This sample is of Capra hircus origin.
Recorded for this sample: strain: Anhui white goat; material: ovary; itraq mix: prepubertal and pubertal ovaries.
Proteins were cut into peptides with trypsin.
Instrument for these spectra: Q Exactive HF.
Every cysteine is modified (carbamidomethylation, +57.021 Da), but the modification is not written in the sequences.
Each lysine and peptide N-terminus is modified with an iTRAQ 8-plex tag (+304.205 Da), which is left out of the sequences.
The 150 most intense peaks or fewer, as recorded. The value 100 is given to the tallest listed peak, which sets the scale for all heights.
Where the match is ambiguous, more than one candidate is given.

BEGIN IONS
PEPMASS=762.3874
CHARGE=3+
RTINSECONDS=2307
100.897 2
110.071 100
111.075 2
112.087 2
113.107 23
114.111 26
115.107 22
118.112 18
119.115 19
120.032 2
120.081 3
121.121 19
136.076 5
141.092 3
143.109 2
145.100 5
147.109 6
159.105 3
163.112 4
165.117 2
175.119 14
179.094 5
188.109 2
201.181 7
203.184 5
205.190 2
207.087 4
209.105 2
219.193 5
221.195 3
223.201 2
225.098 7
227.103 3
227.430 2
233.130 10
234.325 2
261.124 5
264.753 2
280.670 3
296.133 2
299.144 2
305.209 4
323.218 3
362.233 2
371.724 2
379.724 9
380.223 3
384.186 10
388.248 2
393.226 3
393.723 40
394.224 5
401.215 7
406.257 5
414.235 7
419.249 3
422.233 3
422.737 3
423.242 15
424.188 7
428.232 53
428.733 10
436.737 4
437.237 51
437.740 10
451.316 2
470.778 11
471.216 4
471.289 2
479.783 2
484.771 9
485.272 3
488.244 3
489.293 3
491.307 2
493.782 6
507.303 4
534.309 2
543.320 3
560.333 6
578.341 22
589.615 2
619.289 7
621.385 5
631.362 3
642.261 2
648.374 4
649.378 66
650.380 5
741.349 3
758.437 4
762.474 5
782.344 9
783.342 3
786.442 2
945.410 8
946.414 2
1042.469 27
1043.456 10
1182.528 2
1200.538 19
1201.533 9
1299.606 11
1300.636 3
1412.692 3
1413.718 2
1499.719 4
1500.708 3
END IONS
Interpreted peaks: imm H (110.071) | imm H isotope (111.075) | imm R-NH3 (112.087) | tag reporter (113.107) | tag reporter (114.111) | tag reporter (115.107) | tag reporter (118.112) | tag reporter (119.115) | tag reporter (121.121) | imm Y (136.076) | y1 (175.119) | HS-H2O internal (207.087) | AH internal (209.105) | HS internal (225.098) | PE internal (227.103) | PY-CO internal (233.130) | PY internal (261.124) | AHS internal (296.133) | y3-NH3 (384.186) | b5++ (393.723) | b5++ isotope (394.224) | y3 (401.215) | b1 (406.257) | PYY internal (424.188) | b6-H2O++ (428.232) | b6-H2O++ isotope (428.733) | b6++ (437.237) | b6++ isotope (437.740) | y4-NH3 (471.216) | b7-H2O++ (484.771) | b7-H2O++ isotope (485.272) | y4 (488.244) | b2-H2O (489.293) | b7++ (493.782) | b2 (507.303) | b8-H2O++ (534.309) | b8++ (543.320) | b3-H2O (560.333) | b3 (578.341) | y5 (619.289) | a4 (621.385) | b4-H2O (631.362) | PYYMS internal (642.261) | b4 (649.378) | b4 isotope (650.380) | y13-H2O++ (741.349) | y6 (782.344) | y6 isotope (783.342) | b5 (786.442) | y7 (945.410) | y7 isotope (946.414) | y8 (1042.469) | y10-H2O (1182.528) | y10 (1200.538) | y10 isotope (1201.533) | y11 (1299.606) | y12 (1412.692) | y13 (1499.719)
Suggested sequence: TTAAHSLVGTPYYMSPER
Assignment confidence: 99%
Matched intensity: 80%; Bonds covered: 15 of 17; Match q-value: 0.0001